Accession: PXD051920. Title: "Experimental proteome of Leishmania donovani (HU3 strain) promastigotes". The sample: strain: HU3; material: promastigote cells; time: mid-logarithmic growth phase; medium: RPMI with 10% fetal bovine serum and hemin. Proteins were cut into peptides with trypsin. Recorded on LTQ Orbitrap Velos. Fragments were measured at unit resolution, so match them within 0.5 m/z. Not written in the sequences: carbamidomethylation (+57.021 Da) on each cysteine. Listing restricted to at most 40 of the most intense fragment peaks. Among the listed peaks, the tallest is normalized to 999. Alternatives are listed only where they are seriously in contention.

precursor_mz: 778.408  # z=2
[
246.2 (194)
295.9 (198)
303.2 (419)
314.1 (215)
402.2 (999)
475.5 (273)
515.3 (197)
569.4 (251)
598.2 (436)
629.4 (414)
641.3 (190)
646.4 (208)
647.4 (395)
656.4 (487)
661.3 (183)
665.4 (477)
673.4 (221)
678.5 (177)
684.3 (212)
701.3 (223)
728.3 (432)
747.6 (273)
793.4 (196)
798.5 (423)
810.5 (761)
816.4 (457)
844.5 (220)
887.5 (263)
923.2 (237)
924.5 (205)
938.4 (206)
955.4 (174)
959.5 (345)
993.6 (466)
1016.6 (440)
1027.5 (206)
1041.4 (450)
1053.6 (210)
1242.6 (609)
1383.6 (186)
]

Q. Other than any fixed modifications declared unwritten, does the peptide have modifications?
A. Negative.

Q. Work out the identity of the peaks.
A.
- 402.2: y3
- 1242.6: y10
- 665.4: y11^2
- 1041.4: b9
- 1016.6: y8
- 798.5: b7
- 303.2: y2
- 629.4: y5
- 887.5: y7
- 314.1: b3
- 515.3: y4

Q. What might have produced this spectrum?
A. LLSPEEEENLVQR
Probability correct: 0.99
Other contenders: none close

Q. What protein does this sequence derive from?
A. Uncharacterized protein (CGC21_28075, A0A3Q8IR92), residues 14 to 26; it is shared, with other genes numbering 1.

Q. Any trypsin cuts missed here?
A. Missed cleavages: none.

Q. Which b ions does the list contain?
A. b3, b7 and b9.